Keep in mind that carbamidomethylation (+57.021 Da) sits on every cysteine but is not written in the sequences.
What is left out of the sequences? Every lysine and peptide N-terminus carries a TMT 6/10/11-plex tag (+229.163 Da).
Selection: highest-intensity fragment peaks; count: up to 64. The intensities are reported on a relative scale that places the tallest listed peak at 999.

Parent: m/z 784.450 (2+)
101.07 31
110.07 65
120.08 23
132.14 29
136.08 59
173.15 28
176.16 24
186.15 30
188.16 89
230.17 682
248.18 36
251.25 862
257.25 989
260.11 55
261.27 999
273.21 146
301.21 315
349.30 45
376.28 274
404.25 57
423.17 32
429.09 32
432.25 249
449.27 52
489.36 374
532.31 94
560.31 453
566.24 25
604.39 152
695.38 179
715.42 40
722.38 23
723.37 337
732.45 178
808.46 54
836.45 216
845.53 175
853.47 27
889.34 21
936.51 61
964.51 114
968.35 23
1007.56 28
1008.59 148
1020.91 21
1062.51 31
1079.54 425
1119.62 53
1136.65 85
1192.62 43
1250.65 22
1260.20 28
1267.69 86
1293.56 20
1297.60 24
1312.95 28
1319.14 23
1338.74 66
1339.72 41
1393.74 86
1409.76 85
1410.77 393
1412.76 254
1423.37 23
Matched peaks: y1 (376.28), y2 (489.36), y3 (604.39), y4 (732.45), y5 (845.53), y6 (1008.59), y7 (1136.65), y8 (1267.69), b1 (301.21), b2 (432.25), b3 (560.31), b4 (723.37), b5 (836.45), b6 (964.51), b7 (1079.54), b8 (1192.62), y4-NH3 (715.42), y7-NH3 (1119.62), b7-NH3 (1062.51), a1 (273.21), a2 (404.25), a3 (532.31), a4 (695.38), a5 (808.46), a6 (936.51), int(MQ) (260.11), int(MQY) (423.17), immonium Q (101.07), immonium Y (136.08), whole tag (230.17)
First choice: AMQYLQDLK
Certainty: 99%
Elemental formula: C65[13C]8H120N14[15N]2O19S
Cleavages seen: 8 of 8
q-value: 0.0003
Protein's organism: Mytilus galloprovincialis
Precursor neutral mass: 1566.885 Da

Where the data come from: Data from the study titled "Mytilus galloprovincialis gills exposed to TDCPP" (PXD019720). Species sampled: Mytilus galloprovincialis. The peptides come from proteins digested with trypsin. MS instrument: LTQ Orbitrap Elite.